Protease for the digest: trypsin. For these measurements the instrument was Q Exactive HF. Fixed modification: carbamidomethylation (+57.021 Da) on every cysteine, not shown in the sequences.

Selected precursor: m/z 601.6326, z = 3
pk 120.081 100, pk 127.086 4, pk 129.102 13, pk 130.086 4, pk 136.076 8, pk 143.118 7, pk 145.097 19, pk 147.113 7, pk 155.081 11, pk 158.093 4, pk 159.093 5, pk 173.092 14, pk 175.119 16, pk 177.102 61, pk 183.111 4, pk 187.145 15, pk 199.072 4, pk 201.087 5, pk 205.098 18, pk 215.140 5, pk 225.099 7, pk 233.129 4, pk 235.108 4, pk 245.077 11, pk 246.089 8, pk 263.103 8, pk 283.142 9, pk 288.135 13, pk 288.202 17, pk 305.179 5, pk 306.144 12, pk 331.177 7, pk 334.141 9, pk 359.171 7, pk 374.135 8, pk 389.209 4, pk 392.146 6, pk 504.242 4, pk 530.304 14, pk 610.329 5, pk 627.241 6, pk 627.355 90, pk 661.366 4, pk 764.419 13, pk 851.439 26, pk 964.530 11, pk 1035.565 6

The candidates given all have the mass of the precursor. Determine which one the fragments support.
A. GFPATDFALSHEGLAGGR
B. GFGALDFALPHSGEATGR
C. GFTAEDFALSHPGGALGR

Result: C, GFTAEDFALSHPGGALGR. Matched b and y ion counts: 3 for A, 2 for B and 9 for C.

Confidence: 0.99
Peak labels: imm F 120.081; internal-PG-CO 127.086; internal-TA-CO 145.097; internal-PG 155.081; y1-NH3 158.093; internal-TA 173.092; y1 175.119; a2 177.102; internal-AE 201.087; b2 205.098; internal-SH 225.099; internal-DF-CO 235.108; internal-ED 245.077; internal-DF 263.103; internal-PGGA 283.142; b3-H2O 288.135; b3 306.144; internal-DFA 334.141; b4-H2O 359.171; internal-EDF-H2O 374.135; internal-EDF 392.146; y6 530.304; y7-NH3 610.329; y7 627.355; y8 764.419; y9 851.439; y10 964.530; y11 1035.565